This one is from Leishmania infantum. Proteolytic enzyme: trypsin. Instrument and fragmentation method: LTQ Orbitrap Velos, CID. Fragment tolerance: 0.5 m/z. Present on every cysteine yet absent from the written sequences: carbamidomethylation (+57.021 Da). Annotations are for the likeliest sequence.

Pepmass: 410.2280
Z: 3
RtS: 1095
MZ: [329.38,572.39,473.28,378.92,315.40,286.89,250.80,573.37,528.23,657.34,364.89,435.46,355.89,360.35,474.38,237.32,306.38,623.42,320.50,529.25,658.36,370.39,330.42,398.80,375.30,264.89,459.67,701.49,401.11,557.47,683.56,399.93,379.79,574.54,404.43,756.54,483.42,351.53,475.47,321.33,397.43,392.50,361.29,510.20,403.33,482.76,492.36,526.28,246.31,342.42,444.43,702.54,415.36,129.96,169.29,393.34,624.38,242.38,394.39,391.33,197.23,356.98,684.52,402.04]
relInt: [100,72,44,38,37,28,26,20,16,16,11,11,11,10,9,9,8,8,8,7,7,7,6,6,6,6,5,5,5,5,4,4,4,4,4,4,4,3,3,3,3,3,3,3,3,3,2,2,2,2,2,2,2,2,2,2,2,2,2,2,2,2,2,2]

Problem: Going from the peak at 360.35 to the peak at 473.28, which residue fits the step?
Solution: The gap equals 112.93 and corresponds to leucine or isoleucine (L/I), which has a residue mass of 113.08.

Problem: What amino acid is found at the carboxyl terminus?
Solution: Lysine (K)

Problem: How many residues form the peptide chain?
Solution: 10 residues in total.

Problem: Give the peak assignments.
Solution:
y2 +VK	246.31
y3 +N	360.35
y4 +L	473.28
y4++	237.32
y5 +V	572.39
y5++	286.89
y6 +E	701.49
y9+++ +HNI	355.89
b4	528.23
b5 +E	657.34
b5++	329.38
b6++ +V	378.92
b7++ +L	435.46
b8++ +N	492.36
y3 isotope	361.29
y4 isotope	474.38
b4 isotope	529.25
y5 isotope	573.37
b5 isotope	658.36
y6 isotope	702.54

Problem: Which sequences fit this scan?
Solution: YHNIEVLNVK
How sure: secure

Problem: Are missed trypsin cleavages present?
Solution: No missed cleavages.

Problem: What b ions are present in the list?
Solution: b4, b5, b6, b7 and b8.

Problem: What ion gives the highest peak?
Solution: You are looking at b5++ at m/z 329.38, which corresponds to the first 5 residues (YHNIE), charge 2+.

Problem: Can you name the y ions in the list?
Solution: y2, y3, y4, y5, y6 and y9.